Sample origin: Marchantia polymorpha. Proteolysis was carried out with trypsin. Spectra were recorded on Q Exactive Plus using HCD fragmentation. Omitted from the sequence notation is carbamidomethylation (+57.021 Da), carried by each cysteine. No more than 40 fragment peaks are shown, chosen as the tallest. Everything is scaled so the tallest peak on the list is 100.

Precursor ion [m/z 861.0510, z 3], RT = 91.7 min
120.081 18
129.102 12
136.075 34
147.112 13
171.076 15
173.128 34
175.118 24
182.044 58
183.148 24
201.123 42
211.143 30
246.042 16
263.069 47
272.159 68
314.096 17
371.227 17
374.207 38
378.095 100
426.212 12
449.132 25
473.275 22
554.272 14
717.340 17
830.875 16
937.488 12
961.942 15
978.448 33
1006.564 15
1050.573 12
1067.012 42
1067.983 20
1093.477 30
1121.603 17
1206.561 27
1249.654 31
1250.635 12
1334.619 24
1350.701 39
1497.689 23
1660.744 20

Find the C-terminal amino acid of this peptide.
Arginine (R)

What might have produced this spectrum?
DM(ox)DAPIYVYYQLDNFYQNHR (prob. 99%)

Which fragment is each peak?
378.095 -> b(3) | 263.069 -> b(2) | 1067.012 -> y(16)^2 | 374.207 -> int. PIY | 136.075 -> imm. Y | 978.448 -> y(7) | 211.143 -> int. PI | 1093.477 -> y(8) | 1206.561 -> y(9) | 449.132 -> b(4) | 1334.619 -> y(10) | 175.118 -> y(1) | 183.148 -> int. PI-28 | 1497.689 -> y(11) | 473.275 -> int. PIYV | 1660.744 -> y(12) | 120.081 -> imm. F | 717.340 -> y(5) | 314.096 -> b(3)-64 | 830.875 -> y(12)^2 | 961.942 -> y(14)^2 | 554.272 -> y(4)

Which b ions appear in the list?
b2, b3 and b4.